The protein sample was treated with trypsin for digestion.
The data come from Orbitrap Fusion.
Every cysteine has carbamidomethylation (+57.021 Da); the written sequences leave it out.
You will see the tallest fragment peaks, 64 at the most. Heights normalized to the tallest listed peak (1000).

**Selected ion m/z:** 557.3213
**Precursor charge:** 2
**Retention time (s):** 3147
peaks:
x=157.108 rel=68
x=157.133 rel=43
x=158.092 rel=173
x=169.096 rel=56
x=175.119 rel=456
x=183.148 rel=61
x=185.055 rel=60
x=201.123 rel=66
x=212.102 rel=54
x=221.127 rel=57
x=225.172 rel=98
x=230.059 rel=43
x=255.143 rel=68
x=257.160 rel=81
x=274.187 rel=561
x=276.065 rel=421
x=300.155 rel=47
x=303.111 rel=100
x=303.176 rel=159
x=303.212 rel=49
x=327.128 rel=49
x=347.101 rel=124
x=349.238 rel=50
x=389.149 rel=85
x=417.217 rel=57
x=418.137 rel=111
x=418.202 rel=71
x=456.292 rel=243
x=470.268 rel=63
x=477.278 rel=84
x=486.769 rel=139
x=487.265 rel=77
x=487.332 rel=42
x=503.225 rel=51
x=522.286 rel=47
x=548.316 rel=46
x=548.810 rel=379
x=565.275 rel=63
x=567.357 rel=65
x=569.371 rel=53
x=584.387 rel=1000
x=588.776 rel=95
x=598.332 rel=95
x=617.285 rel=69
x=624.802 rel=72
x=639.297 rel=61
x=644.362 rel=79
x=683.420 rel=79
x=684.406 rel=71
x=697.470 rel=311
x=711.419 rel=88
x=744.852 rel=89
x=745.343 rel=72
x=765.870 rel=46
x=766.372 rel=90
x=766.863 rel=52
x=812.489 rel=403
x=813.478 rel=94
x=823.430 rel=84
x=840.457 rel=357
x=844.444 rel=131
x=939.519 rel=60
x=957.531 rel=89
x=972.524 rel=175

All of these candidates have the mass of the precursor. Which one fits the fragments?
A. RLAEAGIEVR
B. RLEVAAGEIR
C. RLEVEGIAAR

Selected: A, RLAEAGIEVR.

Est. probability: 0.99
Peak assignments: y2 = 274.187 | y1 = 175.119 | precursor-NH3++ = 548.810 | b8 = 840.457 | y1-NH3 = 158.092 | y8 = 844.444 | b6 = 598.332 | y9 = 957.531 | b7 = 711.419 | b8-NH3 = 823.430 | y2-NH3 = 257.160 | a7 = 683.420 | y6 = 644.362 | y1-H2O = 157.108 | b4 = 470.268 | b9 = 939.519 | internal-GIE = 300.155 | precursor-H2O++ = 548.316
Apparently also in the isolation window: AACDLPALRK [z=2] - b3 = 303.111 | y2 = 303.212 | b4 = 418.137 | y4 = 487.332 | y5 = 584.387 | y6 = 697.470 | y8 = 972.524